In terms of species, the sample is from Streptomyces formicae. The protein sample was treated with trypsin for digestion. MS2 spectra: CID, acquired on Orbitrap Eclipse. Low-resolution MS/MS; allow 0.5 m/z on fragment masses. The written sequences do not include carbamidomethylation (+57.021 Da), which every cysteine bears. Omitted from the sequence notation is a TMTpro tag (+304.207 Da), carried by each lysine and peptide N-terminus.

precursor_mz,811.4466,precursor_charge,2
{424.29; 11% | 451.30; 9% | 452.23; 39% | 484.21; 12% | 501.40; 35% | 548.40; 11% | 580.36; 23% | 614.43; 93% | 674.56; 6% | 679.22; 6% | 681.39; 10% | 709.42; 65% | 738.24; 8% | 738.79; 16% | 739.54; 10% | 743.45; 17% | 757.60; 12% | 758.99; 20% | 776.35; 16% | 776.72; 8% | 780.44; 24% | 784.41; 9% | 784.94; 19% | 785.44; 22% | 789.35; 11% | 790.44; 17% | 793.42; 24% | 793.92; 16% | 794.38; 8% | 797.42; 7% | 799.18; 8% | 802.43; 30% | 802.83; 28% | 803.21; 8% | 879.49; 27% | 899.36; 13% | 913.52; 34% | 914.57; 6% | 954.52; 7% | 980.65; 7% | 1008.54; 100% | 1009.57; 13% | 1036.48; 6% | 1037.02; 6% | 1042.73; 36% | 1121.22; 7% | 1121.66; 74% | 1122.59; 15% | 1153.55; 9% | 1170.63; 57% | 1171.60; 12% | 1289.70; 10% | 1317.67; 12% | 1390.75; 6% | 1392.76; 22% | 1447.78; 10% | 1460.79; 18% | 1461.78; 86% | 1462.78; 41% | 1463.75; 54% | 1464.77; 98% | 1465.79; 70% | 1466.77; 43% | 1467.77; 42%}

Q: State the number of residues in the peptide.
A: The peptide is 12 residues long.

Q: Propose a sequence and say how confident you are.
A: FQEVAELPASAR, 99%

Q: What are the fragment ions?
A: a1 at 424.29; b1 at 452.23; y5-NH3 at 484.21; y5 at 501.40; b2 at 580.36; y6 at 614.43; a3 at 681.39; b3 at 709.42; y7 at 743.45; a4 at 780.44; b4-H2O at 790.44; y8-NH3 at 797.42; precursor-H2O(2+) at 802.43; b5 at 879.49; y9 at 913.52; y9+i at 914.57; a6 at 980.65; b6 at 1008.54; b6+i at 1009.57; y10 at 1042.73; b7 at 1121.66; b7+i at 1122.59; y11-NH3 at 1153.55; y11 at 1170.63; y11+i at 1171.60; b9 at 1289.70; b11 at 1447.78

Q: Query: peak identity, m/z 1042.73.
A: For m/z 1042.73, the assignment is y10: the last 10 residues (EVAELPASAR), charge 1+.